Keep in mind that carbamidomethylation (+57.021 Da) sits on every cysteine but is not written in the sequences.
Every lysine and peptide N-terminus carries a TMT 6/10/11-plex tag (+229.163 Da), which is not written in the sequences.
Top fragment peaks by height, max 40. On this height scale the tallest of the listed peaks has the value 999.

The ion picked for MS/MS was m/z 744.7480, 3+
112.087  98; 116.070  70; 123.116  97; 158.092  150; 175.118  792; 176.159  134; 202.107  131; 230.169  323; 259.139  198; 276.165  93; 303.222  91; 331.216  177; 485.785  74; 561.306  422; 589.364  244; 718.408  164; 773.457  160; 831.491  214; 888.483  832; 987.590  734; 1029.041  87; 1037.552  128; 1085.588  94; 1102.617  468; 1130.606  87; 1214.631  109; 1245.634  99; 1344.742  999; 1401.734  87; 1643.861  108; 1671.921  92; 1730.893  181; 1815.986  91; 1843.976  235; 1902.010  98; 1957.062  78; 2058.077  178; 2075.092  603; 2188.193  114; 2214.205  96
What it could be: {"TTEIVDIEDRLESLITR": "99%"}
Modifications: only the fixed ones; Calculated mass: 2231.2212 Da; Mass error: +0.4 ppm; Taxon: Nematostella vectensis; Neutral mass: 2231.222 Da; Stretches of unproven order: T2-E3, I4-V5, I7-E8
Fragment matches: 112.087 imm R-17; 158.092 y1-17; 175.118 y1; 230.169 tag ion; 259.139 y2-17; 276.165 y2; 303.222 a1; 331.216 b1; 485.785 y8-17(2+); 561.306 b3; 589.364 y5; 718.408 y6; 773.457 b5; 831.491 y7; 888.483 b6; 987.590 y8; 1085.588 y9-17; 1102.617 y9; 1130.606 b8; 1214.631 y10-17; 1245.634 b9; 1344.742 y11; 1401.734 b10; 1643.861 b12; 1671.921 y14; 1730.893 b13; 1815.986 a14; 1843.976 b14; 1902.010 y16; 1957.062 b15

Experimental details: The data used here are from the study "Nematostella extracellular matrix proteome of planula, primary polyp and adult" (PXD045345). The sample was prepared from Nematostella vectensis. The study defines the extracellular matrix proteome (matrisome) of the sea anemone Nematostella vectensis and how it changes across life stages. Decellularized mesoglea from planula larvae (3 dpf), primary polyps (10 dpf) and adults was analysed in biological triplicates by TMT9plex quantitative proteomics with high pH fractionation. The sample: material: decellularized mesoglea (extracellular matrix). The protein sample was treated with trypsin for digestion. These spectra were measured on Q Exactive.